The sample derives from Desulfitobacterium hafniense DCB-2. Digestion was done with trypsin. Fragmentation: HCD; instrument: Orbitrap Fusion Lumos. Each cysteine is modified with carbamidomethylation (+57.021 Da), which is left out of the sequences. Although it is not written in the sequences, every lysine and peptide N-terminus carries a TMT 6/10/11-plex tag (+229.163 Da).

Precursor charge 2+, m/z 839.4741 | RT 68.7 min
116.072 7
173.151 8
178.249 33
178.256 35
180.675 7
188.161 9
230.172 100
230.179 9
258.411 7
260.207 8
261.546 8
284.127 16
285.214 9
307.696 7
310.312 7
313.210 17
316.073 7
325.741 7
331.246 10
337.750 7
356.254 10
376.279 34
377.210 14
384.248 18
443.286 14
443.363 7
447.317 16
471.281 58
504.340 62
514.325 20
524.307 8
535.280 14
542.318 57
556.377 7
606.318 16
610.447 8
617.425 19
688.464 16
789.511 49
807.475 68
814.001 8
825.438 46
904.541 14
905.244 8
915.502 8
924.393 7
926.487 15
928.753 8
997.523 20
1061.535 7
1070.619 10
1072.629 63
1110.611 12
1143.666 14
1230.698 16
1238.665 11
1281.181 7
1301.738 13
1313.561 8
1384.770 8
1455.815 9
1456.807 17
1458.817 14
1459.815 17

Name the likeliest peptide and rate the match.
M[Oxidation]ASAPADTALGAK (prob. 99%)

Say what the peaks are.
230.172 is cleaved tag | 807.475 is p-CH4SO++ | 1072.629 is y9 | 504.340 is y3 | 471.281 is b3-CH4SO | 542.318 is b4-CH4SO | 789.511 is y6 | 825.438 is b7-CH4SO | 376.279 is y1 | 997.523 is b9-CH4SO | 617.425 is y4 | 384.248 is b2-CH4SO | 688.464 is y5 | 447.317 is y2 | 606.318 is b4 | 284.127 is int. PAD | 1230.698 is y11 | 926.487 is b8-CH4SO | 377.210 is b1 | 904.541 is y7 | 535.280 is b3 | 1143.666 is y10 | 1301.738 is y12 | 1110.611 is b10-CH4SO | 1238.665 is b12-CH4SO

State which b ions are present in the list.
b1, b3 and b4.

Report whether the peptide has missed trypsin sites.
It has none.

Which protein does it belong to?
Uncharacterized protein (Dhaf_2823, B8FXC8), residues 169 to 181.

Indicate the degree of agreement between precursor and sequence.
The computed m/z is 839.4659; the error is therefore +9.7 ppm.